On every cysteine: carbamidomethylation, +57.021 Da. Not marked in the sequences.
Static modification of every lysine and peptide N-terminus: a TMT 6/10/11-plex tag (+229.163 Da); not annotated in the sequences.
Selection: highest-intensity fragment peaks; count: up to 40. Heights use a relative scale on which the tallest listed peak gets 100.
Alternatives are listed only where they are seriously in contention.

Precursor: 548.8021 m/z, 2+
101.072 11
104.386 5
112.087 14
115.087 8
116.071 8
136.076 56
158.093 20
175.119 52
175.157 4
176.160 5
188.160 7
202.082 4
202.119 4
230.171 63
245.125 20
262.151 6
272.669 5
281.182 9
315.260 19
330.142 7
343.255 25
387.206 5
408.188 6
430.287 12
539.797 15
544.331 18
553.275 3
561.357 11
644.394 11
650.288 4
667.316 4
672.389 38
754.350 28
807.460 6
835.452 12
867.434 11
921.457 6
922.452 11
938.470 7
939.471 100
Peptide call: ISNQYSR, very high, 99%
Molecular formula: C44[13C]4H78N13[15N]O15
Bonds covered: 6 of 6
From protein: Metalloendopeptidase (LOC100699707, A0A669CGE3)
Residues: 78-84
Species: Oreochromis niloticus
Peaks accounted for: [(101.072, "Q immonium"), (112.087, "R-17 immonium"), (136.076, "Y immonium"), (158.093, "y1-17"), (175.119, "y1"), (202.082, "internal SN"), (230.171, "whole tag"), (245.125, "y2-17"), (262.151, "y2"), (315.260, "a1"), (330.142, "internal SNQ"), (343.255, "b1"), (408.188, "y3-17"), (430.287, "b2"), (539.797, "parent-18^2+"), (544.331, "b3"), (553.275, "y4"), (644.394, "a4"), (650.288, "y5-17"), (667.316, "y5"), (672.389, "b4"), (754.350, "y6"), (807.460, "a5"), (835.452, "b5")]

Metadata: Species of origin: Oreochromis niloticus niloticus. Sample details: fraction: 5. Peptides were produced with trypsin as the protease. Instrument used: Q Exactive. Fragmentation used: HCD.